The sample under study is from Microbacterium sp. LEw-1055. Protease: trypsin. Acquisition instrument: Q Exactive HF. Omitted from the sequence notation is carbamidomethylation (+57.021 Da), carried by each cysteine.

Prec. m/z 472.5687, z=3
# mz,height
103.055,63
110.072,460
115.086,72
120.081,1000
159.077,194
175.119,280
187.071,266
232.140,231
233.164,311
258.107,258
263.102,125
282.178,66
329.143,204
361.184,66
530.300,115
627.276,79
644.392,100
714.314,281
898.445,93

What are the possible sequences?
- IFDAAALSHEEGR 99%

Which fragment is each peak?
m/z 110.07: H immonium
m/z 120.08: F immonium
m/z 159.08: internal DA-CO
m/z 175.12: y1
m/z 187.07: internal DA
m/z 232.14: y2
m/z 233.16: a2
m/z 258.11: internal DAA
m/z 263.10: internal FD
m/z 329.14: internal DAAA
m/z 361.18: y3
m/z 627.28: y5
m/z 714.31: y6
m/z 898.45: y8

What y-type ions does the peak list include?
y1, y2, y3, y5, y6 and y8.

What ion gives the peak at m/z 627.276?
m/z 627.276: y5, the last 5 residues (HEEGR), charge 1+.